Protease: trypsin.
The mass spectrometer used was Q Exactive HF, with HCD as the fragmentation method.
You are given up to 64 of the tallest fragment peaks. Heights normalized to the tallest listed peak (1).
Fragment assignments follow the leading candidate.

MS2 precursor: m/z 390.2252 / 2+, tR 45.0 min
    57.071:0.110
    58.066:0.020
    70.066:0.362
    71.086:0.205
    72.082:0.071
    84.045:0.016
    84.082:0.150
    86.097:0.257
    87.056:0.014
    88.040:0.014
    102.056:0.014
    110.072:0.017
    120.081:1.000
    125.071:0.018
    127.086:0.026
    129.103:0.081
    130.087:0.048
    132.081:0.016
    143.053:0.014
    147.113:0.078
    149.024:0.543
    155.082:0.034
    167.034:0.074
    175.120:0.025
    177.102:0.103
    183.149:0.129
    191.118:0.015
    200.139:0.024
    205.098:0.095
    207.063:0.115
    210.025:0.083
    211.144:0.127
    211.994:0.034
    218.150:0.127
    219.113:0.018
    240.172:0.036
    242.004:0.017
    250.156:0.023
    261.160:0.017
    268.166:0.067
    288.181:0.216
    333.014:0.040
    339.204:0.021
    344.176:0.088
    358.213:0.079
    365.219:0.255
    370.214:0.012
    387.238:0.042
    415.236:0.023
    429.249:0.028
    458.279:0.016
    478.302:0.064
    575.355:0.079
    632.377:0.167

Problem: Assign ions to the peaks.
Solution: 147.113 = y1; 218.150 = y2; 365.219 = y3; 478.302 = y4; 575.355 = y5; 288.181 = y5++; 632.377 = y6; 205.098 = b2; 415.236 = b4; 129.103 = y1-H2O; 130.087 = y1-NH3; 200.139 = y2-H2O; 177.102 = a2; 387.238 = a4; 127.086 = GP-CO internal; 155.082 = GP internal; 183.149 = PI-CO internal; 191.118 = FA-CO internal; 211.144 = PI internal; 219.113 = FA internal; 261.160 = IF internal; 268.166 = GPI internal; 358.213 = PIF internal; 429.249 = PIFA internal; 70.066 = imm. P; 84.082 = imm. K-NH3; 86.097 = imm. L/I; 120.081 = imm. F

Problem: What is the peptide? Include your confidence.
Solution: FGPIFAK, probability 0.99